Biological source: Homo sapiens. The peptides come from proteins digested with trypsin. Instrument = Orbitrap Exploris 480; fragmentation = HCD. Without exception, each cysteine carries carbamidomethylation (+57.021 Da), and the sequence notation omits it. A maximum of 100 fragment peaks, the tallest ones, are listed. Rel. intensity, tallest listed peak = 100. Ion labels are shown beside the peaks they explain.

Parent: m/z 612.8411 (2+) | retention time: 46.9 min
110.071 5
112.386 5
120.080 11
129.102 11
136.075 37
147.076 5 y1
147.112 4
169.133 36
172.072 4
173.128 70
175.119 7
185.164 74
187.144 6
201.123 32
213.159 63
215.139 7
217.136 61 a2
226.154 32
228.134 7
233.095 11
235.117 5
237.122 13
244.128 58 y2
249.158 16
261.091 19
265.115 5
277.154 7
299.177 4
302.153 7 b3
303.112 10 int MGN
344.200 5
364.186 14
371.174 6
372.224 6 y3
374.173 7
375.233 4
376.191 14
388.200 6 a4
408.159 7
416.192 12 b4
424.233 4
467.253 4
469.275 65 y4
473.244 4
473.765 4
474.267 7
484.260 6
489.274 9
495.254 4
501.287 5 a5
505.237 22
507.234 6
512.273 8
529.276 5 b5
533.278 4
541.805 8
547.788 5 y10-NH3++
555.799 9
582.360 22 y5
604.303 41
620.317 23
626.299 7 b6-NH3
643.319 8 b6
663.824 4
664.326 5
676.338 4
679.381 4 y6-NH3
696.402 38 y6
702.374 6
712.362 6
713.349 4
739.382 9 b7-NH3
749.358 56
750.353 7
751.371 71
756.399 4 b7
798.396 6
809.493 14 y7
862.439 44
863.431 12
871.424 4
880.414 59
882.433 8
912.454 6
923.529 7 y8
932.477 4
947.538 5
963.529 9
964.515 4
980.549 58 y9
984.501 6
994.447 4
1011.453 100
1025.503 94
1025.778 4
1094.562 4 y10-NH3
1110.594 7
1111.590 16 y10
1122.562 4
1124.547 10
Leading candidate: IMGNLNLPKPQ
Estimated probability: 99%
Calculated mass: 1223.6696 Da | Intensity explained: 26% | Bond coverage: 10 of 10 | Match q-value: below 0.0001 | Source protein: Persulfide dioxygenase ETHE1, mitochondrial (ETHE1, O95571) | Residues: 225-235 | Species: Homo sapiens | Termini: one end was not made by the enzyme | Residues whose order the peaks leave open: none